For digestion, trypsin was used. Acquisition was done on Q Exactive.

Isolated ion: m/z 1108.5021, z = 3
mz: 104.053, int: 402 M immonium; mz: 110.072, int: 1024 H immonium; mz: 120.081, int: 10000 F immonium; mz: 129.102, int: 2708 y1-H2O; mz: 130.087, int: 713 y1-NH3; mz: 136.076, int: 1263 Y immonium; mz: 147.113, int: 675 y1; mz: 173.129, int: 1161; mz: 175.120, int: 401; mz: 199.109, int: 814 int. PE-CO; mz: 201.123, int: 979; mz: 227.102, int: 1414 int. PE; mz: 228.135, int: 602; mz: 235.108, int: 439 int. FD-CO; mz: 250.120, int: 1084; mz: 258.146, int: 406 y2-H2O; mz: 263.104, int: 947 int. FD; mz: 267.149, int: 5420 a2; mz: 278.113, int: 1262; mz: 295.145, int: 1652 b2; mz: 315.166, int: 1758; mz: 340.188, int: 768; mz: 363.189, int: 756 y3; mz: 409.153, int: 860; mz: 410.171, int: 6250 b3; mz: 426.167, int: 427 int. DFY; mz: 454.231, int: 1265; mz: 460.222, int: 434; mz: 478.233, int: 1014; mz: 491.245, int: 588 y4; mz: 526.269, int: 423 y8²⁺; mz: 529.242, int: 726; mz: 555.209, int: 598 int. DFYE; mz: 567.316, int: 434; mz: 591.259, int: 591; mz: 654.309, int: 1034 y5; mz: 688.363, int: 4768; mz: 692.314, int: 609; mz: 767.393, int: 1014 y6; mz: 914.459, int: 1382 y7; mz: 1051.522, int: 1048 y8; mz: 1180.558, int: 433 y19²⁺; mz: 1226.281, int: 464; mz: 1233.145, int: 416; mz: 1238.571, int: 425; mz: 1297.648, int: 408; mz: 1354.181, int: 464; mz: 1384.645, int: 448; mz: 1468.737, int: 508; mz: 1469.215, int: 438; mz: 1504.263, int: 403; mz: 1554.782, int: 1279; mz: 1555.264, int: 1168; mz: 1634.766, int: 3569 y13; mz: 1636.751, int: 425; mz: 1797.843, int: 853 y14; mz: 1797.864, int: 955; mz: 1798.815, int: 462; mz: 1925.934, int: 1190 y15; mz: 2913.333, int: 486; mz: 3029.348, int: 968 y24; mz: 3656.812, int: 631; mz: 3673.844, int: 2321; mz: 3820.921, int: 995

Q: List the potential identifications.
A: FFDFYEDFMGVKYPEEDLHFLYQSEK
Confidence in the match: 0.99
Runners-up: none

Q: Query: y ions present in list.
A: y1, y3, y4, y5, y6, y7, y8, y13, y14, y15, y19 and y24.

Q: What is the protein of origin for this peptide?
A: Uncharacterized metallophosphoesterase-like protein YydB (yydB, Q45600), residues 128 to 153.

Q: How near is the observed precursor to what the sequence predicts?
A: Theoretical m/z 1108.5021; mass error 0.0 ppm.

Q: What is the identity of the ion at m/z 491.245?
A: m/z 491.245 is labelled y4, which refers to the last 4 residues (QSEK), charge 1+.